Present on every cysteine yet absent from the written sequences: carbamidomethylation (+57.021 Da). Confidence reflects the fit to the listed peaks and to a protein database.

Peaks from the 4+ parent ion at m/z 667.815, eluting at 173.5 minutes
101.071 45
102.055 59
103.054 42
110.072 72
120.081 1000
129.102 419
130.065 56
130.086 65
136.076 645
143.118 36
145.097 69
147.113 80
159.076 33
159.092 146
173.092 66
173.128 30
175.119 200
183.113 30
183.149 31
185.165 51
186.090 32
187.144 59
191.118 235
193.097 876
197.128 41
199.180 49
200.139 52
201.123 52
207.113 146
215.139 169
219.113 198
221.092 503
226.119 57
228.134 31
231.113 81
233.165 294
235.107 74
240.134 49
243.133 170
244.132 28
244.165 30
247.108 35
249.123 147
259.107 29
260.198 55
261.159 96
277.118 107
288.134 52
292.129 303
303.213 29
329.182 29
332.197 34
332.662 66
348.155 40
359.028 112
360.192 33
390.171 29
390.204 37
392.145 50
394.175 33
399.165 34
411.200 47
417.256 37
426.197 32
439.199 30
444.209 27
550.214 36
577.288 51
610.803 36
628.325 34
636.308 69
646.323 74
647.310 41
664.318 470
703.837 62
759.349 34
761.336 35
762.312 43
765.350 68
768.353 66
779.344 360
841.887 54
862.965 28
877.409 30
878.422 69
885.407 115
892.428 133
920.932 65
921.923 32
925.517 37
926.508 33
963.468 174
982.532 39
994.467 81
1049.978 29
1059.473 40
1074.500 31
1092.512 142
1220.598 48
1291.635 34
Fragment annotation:
m/z 102.055: imm(E)
m/z 120.081: imm(F)
m/z 136.076: imm(Y)
m/z 159.076: int(AS)
m/z 175.119: y(1)
m/z 191.118: int(AF-28)
m/z 193.097: y(4)(3+)
m/z 200.139: int(AK)
m/z 207.113: int(YA-28)
m/z 215.139: int(IE-28)
m/z 219.113: int(AF)
m/z 221.092: b(2)
m/z 233.165: int(FI-28)
m/z 235.107: int(YA)
m/z 243.133: int(IE)
m/z 249.123: int(EF-28)
m/z 259.107: int(EF-18)
m/z 261.159: int(FI)
m/z 277.118: int(EF)
m/z 292.129: b(3)
m/z 303.213: y(2)
m/z 329.182: int(AKE)
m/z 332.197: int(AFI)
m/z 332.662: y(5)(2+)
m/z 348.155: int(EFA)
m/z 390.171: y(6)(2+)
m/z 390.204: int(FIE)
m/z 392.145: int(FED)
m/z 411.200: a(4)
m/z 417.256: y(3)
m/z 439.199: b(4)
m/z 444.209: int(EDAK)
m/z 577.288: y(4)
m/z 610.803: y(10)(2+)
m/z 646.323: y(11)(2+)
m/z 664.318: y(5)
m/z 703.837: y(12)(2+)
m/z 759.349: y(13)-18(2+)
m/z 761.336: y(6)-18
m/z 762.312: y(6)-17
m/z 768.353: y(13)(2+)
m/z 779.344: y(6)
m/z 841.887: y(14)(2+)
m/z 885.407: y(15)(2+)
m/z 892.428: y(7)
m/z 920.932: y(16)(2+)
m/z 963.468: y(8)
m/z 994.467: y(17)(2+)
m/z 1049.978: y(18)-18(2+)
m/z 1074.500: y(9)-18
m/z 1092.512: y(9)
m/z 1220.598: y(10)
m/z 1291.635: y(11)
First choice: GYAFIEFASFEDAKEALN(deam)SCNKR - high
PTMs: deamidation on N18
Monoisotopic mass: 2667.2275 Da
Precursor neutral mass: 2667.231 Da

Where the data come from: Derived from Homo sapiens. Sample conditions: material: fibroblast cells; treatment: interleukin 1-beta; extract: nuclear protein fraction; method: data-dependent LC-MS/MS, Q Exactive, label-free. Peptides were generated by digestion with trypsin. Fragmentation mode: HCD.